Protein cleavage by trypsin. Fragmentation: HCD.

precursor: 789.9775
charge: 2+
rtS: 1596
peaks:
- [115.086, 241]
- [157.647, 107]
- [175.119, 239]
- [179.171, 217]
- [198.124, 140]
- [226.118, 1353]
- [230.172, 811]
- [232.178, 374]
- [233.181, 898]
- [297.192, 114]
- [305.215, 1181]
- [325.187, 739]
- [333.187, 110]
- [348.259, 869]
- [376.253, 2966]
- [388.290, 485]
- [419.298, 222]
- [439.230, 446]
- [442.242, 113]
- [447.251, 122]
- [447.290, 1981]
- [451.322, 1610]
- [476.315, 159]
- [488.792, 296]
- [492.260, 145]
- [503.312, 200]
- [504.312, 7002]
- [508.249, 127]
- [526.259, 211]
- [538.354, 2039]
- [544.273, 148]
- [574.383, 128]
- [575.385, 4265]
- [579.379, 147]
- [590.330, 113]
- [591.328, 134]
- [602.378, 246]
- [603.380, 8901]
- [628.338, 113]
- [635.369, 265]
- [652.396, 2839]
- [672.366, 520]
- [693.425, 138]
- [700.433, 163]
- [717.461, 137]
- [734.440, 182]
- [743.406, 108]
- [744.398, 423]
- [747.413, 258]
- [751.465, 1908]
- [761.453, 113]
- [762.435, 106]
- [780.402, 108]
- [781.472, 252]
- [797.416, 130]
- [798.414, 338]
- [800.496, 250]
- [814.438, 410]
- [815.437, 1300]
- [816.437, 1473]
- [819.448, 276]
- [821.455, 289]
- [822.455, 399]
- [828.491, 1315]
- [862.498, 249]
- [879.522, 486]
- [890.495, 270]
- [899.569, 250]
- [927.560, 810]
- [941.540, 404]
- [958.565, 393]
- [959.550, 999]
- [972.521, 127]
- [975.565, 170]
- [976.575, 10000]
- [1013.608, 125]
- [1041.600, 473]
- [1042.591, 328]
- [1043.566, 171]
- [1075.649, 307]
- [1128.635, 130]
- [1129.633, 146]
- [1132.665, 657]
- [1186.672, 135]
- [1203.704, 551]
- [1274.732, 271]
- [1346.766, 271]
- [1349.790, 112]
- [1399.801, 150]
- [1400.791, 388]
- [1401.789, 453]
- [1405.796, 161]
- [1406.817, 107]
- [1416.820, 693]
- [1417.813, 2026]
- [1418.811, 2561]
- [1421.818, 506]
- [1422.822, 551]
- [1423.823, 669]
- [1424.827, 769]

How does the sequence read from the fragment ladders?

A precursor at m/z 789.9775 with charge 2+ means a neutral mass of 1577.940 Da.

Take water plus a proton (19.018) as the start and read the y series from the C-terminus:
y1 451.322: +432.304 = K(+304.21)
y2 538.354: +87.032 = S
y3 652.396: +114.042 = N
y4 751.465: +99.069 = V
y5 879.522: +128.057 = Q
y6 976.575: +97.053 = P
y7 1075.649: +99.074 = V
y8 1132.665: +57.016 = G
y9 1203.704: +71.039 = A
Remainder from the last y ion to MH+: 375.24 = A with the terminal +304.21

b ladder, read from the N-terminal end, beginning with a proton (1.007):
b1 376.253: +375.246 = A with the terminal +304.21
b2 447.290: +71.037 = A
b3 504.312: +57.022 = G
b4 603.380: +99.068 = V
b5 700.433: +97.053 = P
b6 828.491: +128.058 = Q
b7 927.560: +99.069 = V
b8 1041.600: +114.040 = N
b9 1128.635: +87.035 = S
From the final b ion to the whole peptide (MH+ minus water): 432.30 = K(+304.21)

The peptide in the match is (tmtpro)-AAGVPQVNSK(tmtpro), at 1577.939 Da by calculation.

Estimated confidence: 0.99
Assigned peaks:
* 198.124 = int. PQ-CO
* 226.118 = int. PQ
* 305.215 = tag ion
* 325.187 = int. VPQ
* 348.259 = a1
* 376.253 = b1
* 419.298 = a2
* 439.230 = int. PQVN
* 447.290 = b2
* 451.322 = y1
* 476.315 = a3
* 488.792 = y6++
* 504.312 = b3
* 526.259 = int. PQVNS
* 538.354 = y2
* 575.385 = a4
* 603.380 = b4
* 635.369 = y3-NH3
* 652.396 = y3
* 700.433 = b5
* 734.440 = y4-NH3
* 751.465 = y4
* 781.472 = p-NH3++
* 800.496 = a6
* 828.491 = b6
* 862.498 = y5-NH3
* 879.522 = y5
* 899.569 = a7
* 927.560 = b7
* 958.565 = y6-H2O
* 959.550 = y6-NH3
* 976.575 = y6
* 1013.608 = a8
* 1041.600 = b8
* 1075.649 = y7
* 1128.635 = b9
* 1129.633 = b9 13C
* 1132.665 = y8
* 1186.672 = y9-NH3
* 1203.704 = y9